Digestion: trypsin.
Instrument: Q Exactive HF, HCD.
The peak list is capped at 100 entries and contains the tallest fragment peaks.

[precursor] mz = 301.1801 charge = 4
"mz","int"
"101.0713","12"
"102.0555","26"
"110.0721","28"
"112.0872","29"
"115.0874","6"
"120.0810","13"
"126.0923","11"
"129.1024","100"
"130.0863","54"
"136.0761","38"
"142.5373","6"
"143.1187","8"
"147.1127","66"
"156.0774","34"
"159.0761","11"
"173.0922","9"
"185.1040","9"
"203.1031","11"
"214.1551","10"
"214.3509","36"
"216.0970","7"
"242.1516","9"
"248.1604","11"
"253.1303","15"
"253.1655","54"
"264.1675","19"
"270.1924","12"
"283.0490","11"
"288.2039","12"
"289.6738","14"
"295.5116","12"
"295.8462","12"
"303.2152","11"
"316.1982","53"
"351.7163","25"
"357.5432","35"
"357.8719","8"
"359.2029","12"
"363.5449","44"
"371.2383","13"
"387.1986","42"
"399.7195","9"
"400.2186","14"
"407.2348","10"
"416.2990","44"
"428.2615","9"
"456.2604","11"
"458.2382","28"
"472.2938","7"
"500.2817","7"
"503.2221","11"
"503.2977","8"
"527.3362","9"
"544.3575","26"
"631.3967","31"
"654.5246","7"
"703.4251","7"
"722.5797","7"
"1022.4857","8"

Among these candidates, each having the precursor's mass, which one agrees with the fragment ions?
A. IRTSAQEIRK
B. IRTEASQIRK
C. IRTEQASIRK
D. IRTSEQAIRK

Best fit: B
Count the b and y ions that match: 6 for A, 11 for B, 8 for C and 6 for D.

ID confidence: 0.99
Interpreted peaks: 101.07 = imm(Q) | 102.06 = imm(E) | 112.09 = imm(R-NH3) | 129.10 = y1-H2O | 130.09 = y1-NH3 | 147.11 = y1 | 253.17 = b2-NH3 | 264.17 = y4-NH3²⁺ | 270.19 = b2 | 303.22 = y2 | 316.20 = y5²⁺ | 351.72 = y6²⁺ | 363.54 = y9³⁺ | 371.24 = b3 | 387.20 = int RTE | 400.22 = int ASQI | 407.23 = y7-H2O²⁺ | 416.30 = y3 | 458.24 = int RTEA | 500.28 = b4 | 527.34 = y4-NH3 | 544.36 = y4 | 631.40 = y5